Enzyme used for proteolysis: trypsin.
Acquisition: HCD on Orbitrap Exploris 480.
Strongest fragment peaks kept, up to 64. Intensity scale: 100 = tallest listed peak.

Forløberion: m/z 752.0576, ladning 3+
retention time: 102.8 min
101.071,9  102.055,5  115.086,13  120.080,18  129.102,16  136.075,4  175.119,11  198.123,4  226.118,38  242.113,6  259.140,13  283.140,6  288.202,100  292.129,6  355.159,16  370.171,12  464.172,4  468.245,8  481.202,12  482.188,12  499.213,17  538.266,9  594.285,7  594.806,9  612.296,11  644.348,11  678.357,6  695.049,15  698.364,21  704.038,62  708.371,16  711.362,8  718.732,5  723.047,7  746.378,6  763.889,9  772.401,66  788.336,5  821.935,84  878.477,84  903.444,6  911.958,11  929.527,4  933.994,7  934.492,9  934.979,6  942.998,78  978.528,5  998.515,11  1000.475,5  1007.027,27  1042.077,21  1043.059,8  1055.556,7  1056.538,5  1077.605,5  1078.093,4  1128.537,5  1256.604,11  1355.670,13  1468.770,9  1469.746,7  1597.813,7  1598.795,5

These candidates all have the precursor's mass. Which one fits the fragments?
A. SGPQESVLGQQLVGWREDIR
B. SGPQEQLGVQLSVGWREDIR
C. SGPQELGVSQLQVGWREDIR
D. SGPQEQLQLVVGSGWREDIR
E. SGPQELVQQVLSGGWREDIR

SGPQELVQQVLSGGWREDIR, choice E. Ion types: b and y; matched: 9 for A, 9 for B, 11 for C, 10 for D and 17 for E.

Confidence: confident
Peaks accounted for: {"imm. Q": 101.07, "imm. E": 102.06, "y1": 175.12, "int PQ-28": 198.12, "int PQ": 226.12, "b3": 242.11, "int GPQ": 283.14, "y2": 288.20, "int PQE": 355.16, "b4": 370.17, "int PQEL": 468.25, "b5-18": 481.20, "b5-17": 482.19, "b5": 499.21, "y9^2": 538.27, "b6-18": 594.29, "y10^2": 594.81, "b6": 612.30, "y11^2": 644.35, "y18^3": 704.04, "y12^2": 708.37, "b7": 711.36, "y19^3": 723.05, "p-17^3": 746.38, "y13-17^2": 763.89, "y13^2": 772.40, "y14^2": 821.94, "y15^2": 878.48, "y16-18^2": 933.99, "y16-17^2": 934.49, "y16^2": 943.00, "y17-17^2": 998.52, "y17^2": 1007.03, "y18^2": 1055.56}